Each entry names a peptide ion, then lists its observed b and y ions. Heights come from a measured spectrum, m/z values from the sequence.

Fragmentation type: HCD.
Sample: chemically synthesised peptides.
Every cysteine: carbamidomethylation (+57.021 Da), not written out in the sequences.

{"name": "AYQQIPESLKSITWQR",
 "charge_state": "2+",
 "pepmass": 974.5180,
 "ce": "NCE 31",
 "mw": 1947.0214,
 "mz_values": [175.119, 235.108, 303.178, 363.166, 489.257, 491.225, 590.305, 604.309, 672.867, 703.389, 729.409, 790.421, 793.438, 857.468, 918.516, 1031.600, 1118.632, 1247.674, 1344.727, 1457.811, 1585.870],
 "intensity_values": [2, 6, 3, 20, 2, 29, 6, 10, 17, 2, 3, 9, 1, 3, 7, 3, 7, 2, 100, 6, 3],
 "annotation": ["y1+", "b2+", "y2+", "b3+", "y3+", "b4+", "y4+", "b5+", "y11++", "y5+", "y12++", "y6+", "y13++", "y14++", "y7+", "y8+", "y9+", "y10+", "y11+", "y12+", "y13+"]}

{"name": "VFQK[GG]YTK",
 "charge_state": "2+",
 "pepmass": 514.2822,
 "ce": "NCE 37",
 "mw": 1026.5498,
 "mz_values": [147.113, 247.144, 248.160, 375.203, 411.224, 464.748, 653.362, 780.404, 781.420, 928.489],
 "intensity_values": [47, 31, 41, 6, 58, 11, 100, 4, 82, 98],
 "annotation": ["y1+", "b2+", "y2+", "b3+", "y3+", "y6++", "y4+", "b5+", "y5+", "y6+"]}

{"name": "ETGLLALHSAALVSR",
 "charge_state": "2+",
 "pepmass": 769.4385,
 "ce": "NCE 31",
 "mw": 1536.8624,
 "mz_values": [175.119, 231.098, 262.151, 288.119, 361.219, 401.203, 420.738, 474.303, 477.280, 497.272, 512.799, 514.287, 545.341, 569.341, 585.324, 616.378, 625.883, 654.393, 698.408, 703.410, 704.917, 835.467, 840.469, 922.499, 953.553, 993.536, 1024.590, 1064.573, 1137.674, 1177.658, 1250.758, 1276.726, 1307.779],
 "intensity_values": [9, 5, 9, 25, 6, 19, 20, 6, 7, 3, 13, 9, 11, 17, 15, 19, 4, 11, 4, 66, 6, 6, 100, 3, 53, 1, 63, 3, 27, 2, 1, 1, 3],
 "annotation": ["y1+", "b2+", "y2+", "b3+", "y3+", "b4+", "y8++", "y4+", "y9++", "b10++", "y10++", "b5+", "y5+", "y11++", "b6+", "y6+", "y12++", "y13++", "b7+", "y7+", "y14++", "b8+", "y8+", "b9+", "y9+", "b10+", "y10+", "b11+", "y11+", "b12+", "y12+", "b13+", "y13+"]}

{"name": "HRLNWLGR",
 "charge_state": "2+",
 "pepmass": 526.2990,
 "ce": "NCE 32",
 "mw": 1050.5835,
 "mz_values": [175.119, 232.140, 294.167, 354.190, 410.732, 439.243, 457.770, 521.294, 531.304, 645.347, 707.374, 758.431, 820.458, 877.479],
 "intensity_values": [100, 11, 15, 14, 9, 7, 19, 6, 7, 10, 14, 51, 12, 34],
 "annotation": ["y1+", "y2+", "b2+", "b5++", "b6++", "b7++", "y7++", "b4+", "y4+", "y5+", "b5+", "y6+", "b6+", "b7+"]}

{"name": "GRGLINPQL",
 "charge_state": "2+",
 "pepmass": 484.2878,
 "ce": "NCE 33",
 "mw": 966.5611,
 "mz_values": [132.102, 214.130, 260.160, 306.185, 354.711, 357.213, 384.235, 497.319, 611.362, 836.474],
 "intensity_values": [3, 2, 2, 2, 5, 12, 5, 16, 100, 5],
 "annotation": ["y1+", "b2+", "y2+", "b6++", "b7++", "y3+", "b4+", "b5+", "b6+", "b8+"]}

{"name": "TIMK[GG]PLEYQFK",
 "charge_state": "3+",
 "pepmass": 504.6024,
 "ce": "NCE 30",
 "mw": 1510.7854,
 "mz_values": [147.113, 215.139, 294.181, 294.662, 346.180, 422.240, 462.745, 583.814, 585.303, 588.317, 649.334, 685.370, 714.346, 827.430, 924.483, 1166.620],
 "intensity_values": [5, 31, 12, 3, 3, 6, 13, 18, 22, 3, 14, 1, 28, 10, 100, 1],
 "annotation": ["y1+", "b2+", "y2+", "b4++", "b3+", "y3+", "y7++", "y8++", "y4+", "b4+", "y9++", "b5+", "y5+", "y6+", "y7+", "y8+"]}

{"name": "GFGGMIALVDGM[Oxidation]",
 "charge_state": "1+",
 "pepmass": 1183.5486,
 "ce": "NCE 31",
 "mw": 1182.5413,
 "mz_values": [166.053, 223.075, 338.102, 437.170, 450.181, 550.254, 563.265, 621.291, 634.302, 747.386, 846.454],
 "intensity_values": [24, 40, 64, 45, 56, 37, 39, 50, 100, 66, 18],
 "annotation": ["y1+", "y2+", "y3+", "y4+", "b5+", "y5+", "b6+", "y6+", "b7+", "b8+", "b9+"]}

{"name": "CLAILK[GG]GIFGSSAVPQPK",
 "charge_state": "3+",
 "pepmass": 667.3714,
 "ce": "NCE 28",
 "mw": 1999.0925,
 "mz_values": [147.113, 244.166, 274.122, 345.159, 458.243, 469.277, 492.289, 509.272, 568.345, 571.327, 639.382, 715.394, 726.414, 771.936, 813.446, 828.478, 863.996, 870.468, 927.501, 983.571, 1017.536, 1130.620, 1187.642],
 "intensity_values": [12, 36, 56, 81, 35, 89, 6, 15, 29, 17, 33, 32, 36, 40, 45, 18, 39, 100, 8, 19, 82, 12, 34],
 "annotation": ["y1+", "y2+", "b2+", "b3+", "b4+", "y4+", "b8++", "y10++", "y5+", "b5+", "y6+", "y13++", "y7+", "y14++", "y8+", "y15++", "y16++", "y9+", "b17++", "b8+", "y10+", "y11+", "y12+"]}

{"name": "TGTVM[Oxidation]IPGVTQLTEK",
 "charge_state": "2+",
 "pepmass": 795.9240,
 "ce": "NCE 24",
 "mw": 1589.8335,
 "mz_values": [147.113, 260.124, 276.155, 359.193, 377.203, 490.287, 506.228, 616.831, 618.346, 619.312, 666.366, 716.889, 719.393, 872.455, 875.483, 972.536, 1085.620, 1232.656],
 "intensity_values": [1, 5, 1, 5, 3, 2, 13, 1, 1, 28, 3, 2, 6, 3, 3, 100, 13, 15],
 "annotation": ["y1+", "b3+", "y2+", "b4+", "y3+", "y4+", "b5+", "y11++", "y5+", "b6+", "y12++", "y13++", "y6+", "b9+", "y8+", "y9+", "y10+", "y11+"]}